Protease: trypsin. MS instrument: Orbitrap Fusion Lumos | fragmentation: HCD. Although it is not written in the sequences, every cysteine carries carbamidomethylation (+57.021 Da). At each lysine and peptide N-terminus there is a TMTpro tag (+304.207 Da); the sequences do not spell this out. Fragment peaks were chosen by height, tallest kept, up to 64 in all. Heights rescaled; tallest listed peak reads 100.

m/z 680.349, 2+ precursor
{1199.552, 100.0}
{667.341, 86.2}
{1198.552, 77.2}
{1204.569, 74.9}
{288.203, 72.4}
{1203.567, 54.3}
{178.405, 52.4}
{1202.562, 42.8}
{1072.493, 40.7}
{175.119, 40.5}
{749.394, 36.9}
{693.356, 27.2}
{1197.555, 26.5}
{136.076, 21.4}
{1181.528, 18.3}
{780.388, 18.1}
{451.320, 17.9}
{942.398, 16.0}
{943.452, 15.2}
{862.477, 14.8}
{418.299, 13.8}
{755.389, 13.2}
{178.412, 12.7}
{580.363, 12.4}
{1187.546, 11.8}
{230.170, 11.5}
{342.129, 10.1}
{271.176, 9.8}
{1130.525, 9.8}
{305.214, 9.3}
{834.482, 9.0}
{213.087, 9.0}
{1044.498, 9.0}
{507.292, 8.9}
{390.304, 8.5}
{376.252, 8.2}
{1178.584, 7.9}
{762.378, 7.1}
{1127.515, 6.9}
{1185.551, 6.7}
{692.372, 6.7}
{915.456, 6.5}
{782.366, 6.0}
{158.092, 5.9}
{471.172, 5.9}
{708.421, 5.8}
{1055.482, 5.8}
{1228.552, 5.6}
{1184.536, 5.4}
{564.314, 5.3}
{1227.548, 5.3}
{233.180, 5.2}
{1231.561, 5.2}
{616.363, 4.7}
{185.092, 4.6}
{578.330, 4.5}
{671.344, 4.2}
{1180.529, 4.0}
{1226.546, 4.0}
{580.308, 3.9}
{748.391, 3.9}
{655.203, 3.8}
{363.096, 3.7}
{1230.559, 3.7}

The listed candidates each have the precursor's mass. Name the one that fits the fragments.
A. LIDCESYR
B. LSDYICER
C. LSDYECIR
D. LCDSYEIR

D, LCDSYEIR.

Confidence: firm
What each peak is:
136.076: Y immonium
158.092: y1-NH3
175.119: y1
271.176: y2-NH3
288.203: y2
305.214: intact tag
363.096: int. CDS
390.304: a1
418.299: b1
578.330: b2
580.308: y4
667.341: y5
671.344: p-H2O²⁺
693.356: b3
762.378: b4-H2O
780.388: b4
782.366: y6
915.456: a5
942.398: y7
943.452: b5
1044.498: a6
1072.493: b6